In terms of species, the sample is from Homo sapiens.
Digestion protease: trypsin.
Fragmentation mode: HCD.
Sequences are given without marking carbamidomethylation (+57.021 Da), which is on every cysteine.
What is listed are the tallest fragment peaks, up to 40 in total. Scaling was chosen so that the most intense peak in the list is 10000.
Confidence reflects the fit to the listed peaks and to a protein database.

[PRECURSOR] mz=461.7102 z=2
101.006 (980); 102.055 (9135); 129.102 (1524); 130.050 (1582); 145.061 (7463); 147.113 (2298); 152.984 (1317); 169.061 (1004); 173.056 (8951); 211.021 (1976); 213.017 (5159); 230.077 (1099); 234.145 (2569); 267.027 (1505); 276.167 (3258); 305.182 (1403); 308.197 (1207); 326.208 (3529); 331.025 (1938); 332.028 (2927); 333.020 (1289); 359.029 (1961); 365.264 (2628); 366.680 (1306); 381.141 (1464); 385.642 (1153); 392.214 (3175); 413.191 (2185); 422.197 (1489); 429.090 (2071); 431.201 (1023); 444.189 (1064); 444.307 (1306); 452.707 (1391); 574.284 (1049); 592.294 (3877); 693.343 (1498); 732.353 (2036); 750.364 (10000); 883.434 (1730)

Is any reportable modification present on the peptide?
Yes. Modification list: carbamylation on the N-terminus.

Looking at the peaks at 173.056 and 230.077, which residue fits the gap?
The spacing of 57.021 matches glycine (G), whose residue mass is 57.021.

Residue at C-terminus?
Lysine, K.

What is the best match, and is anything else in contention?
[+43.0058]-EGTEASASK
Confidence: very strong

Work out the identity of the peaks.
102.055 imm. E, 129.102 y1-H2O, 145.061 a1, 147.113 y1, 173.056 b1, 230.077 b2, 234.145 y2, 305.182 y3, 366.680 y8-H2O++, 392.214 y4, 452.707 precursor-H2O++, 574.284 y6-H2O, 592.294 y6, 693.343 y7, 732.353 y8-H2O, 750.364 y8

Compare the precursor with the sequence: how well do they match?
Calc. m/z 461.7093, error +2.0 ppm.

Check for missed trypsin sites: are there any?
Missed sites: 0.

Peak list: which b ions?
b1 and b2.

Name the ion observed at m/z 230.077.
The ion b2 gives the peak at m/z 230.077; it corresponds to the first 2 residues (EG), charge 1+.